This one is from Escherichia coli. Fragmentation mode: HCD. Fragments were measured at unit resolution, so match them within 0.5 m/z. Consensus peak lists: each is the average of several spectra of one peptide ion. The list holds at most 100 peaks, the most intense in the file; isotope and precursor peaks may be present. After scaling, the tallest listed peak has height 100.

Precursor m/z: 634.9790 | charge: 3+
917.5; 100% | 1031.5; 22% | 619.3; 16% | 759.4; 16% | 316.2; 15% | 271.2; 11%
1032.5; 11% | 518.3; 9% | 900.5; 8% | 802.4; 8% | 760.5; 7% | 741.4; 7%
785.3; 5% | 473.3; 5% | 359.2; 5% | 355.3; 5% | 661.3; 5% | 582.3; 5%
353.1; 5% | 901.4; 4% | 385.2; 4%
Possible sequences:
- AIMASDLGLNPN[Deamidated]SAGSDIR 0.85
Elemental formula: C78H131N23O30S
Intensity explained: 85%
Backbone bonds with an ion: 5 of 18
Protein match: Ribosome-recycling factor (frr, P0A805)
Position in protein: 81-99
Residues whose order the peaks leave open: A1-M3, A4-G8, P11-N12, S13-R19
Identified fragments:
m/z 353.1: y7^2+
m/z 917.5: y9
m/z 1031.5: y10
m/z 316.2: b3
m/z 759.4: b8
m/z 271.2: y2-17
m/z 385.2: y3-18
m/z 473.3: y4-17
m/z 802.4: y8-18
m/z 900.5: y9-17
m/z 785.3: y16-18^2+
m/z 741.4: b8-18
m/z 359.2: a4
m/z 760.5: b8 13C
m/z 901.4: y9-17 13C
m/z 1032.5: y10 13C